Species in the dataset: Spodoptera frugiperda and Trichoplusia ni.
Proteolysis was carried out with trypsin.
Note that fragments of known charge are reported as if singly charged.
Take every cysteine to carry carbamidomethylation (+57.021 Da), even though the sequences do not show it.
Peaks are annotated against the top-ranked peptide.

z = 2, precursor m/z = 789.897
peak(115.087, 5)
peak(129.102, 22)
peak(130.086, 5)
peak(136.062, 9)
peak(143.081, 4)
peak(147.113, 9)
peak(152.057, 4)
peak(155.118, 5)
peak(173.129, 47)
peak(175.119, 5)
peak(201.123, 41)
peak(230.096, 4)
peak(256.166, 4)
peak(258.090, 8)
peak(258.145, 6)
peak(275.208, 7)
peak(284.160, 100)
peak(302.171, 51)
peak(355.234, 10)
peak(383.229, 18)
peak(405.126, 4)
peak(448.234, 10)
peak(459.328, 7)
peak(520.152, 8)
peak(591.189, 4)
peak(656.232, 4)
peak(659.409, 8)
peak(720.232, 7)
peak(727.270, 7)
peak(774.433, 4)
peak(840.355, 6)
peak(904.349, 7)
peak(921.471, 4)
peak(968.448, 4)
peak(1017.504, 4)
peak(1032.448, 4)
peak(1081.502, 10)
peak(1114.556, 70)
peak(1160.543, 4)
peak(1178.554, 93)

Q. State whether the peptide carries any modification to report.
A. Yes, it carries oxidation on M7.

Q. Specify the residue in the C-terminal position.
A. Residue: lysine (K).

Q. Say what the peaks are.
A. 147.113 is y(1) +K, 275.208 is y(2) +K, 459.328 is y(4) +AL, 659.409 is y(6) +AE, 774.433 is y(7) +D, 921.471 is y(8) +M[+15.9949], 1081.502 is y(9) +C, 1178.554 is y(10) +P, 201.123 is b(2) +SL, 302.171 is b(3) +T, 129.102 is y(1)-H2O, 130.086 is y(1)-NH3, 1017.504 is y(9)-CH4SO, 1114.556 is y(10)-CH4SO, 1160.543 is y(10)-H2O, 284.160 is b(3)-H2O, 383.229 is b(4)-H2O, 173.129 is a(2), 230.096 is int(PC-CO), 258.090 is int(PC), 405.126 is int(PCM[+15.9949]), 520.152 is int(PCM[+15.9949]D), 591.189 is int(PCM[+15.9949]DA), 720.232 is int(PCM[+15.9949]DAE)

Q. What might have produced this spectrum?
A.
1) SLTVPCM[+15.9949]DAEALKK	very strong

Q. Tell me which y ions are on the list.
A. y1, y2, y4, y6, y7, y8, y9 and y10.

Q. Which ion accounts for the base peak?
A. m/z 284.160 is labelled b(3)-H2O, which refers to the first 3 residues (SLT), charge 1+ after loss of water.

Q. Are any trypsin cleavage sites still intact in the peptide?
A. 1 missed, following K13.

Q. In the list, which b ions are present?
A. b2 and b3.